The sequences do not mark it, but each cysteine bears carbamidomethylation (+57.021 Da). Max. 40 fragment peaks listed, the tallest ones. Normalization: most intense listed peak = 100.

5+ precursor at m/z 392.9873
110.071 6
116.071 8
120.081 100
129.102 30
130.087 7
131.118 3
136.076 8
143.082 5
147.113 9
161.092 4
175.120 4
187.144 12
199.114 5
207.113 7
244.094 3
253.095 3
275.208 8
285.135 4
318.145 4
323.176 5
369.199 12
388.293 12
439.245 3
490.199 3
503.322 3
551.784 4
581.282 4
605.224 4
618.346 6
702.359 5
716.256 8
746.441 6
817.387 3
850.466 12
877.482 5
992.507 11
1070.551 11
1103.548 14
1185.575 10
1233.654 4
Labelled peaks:
175.120: y1 +R
369.199: y3 +HG
581.282: y5 +PD
850.466: y7 +IR
1070.551: y9 +GY
1185.575: y10 +D
253.095: HD internal
285.135: FH internal
110.071: imm. H
120.081: imm. F
136.076: imm. Y
Proposed sequence: AFHDTGFDGYIRPDHGR (prob. 90%)
Mods: none | Elemental formula: C87H121N27O26 | Calculated monoisotopic mass: 1959.8976 Da | Precursor mass error: +1.3 ppm | Intensity explained: 47% | Bonds covered: 6 of 16 | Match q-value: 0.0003 | Protein: Mannonate dehydratase (uxuA, A0A0B7H3E3) | Residues: 305-321 | Stretches of unproven order: A1-F7, G9-Y10, I11-R12, P13-D14, H15-G16
Probably mixed in: FSTLQDMKDDIKK (4+), giving y1 147.113, y2 275.208, y3 388.293, y4 503.322, y5 618.346, y6 746.441, y7 877.482, y8 992.507, y10 1233.654

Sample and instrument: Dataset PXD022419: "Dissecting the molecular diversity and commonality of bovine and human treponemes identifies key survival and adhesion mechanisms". Recorded for this sample: organism: Treponema phagedenis; material: cell pellet. The digestion used trypsin. Acquired on Q Exactive.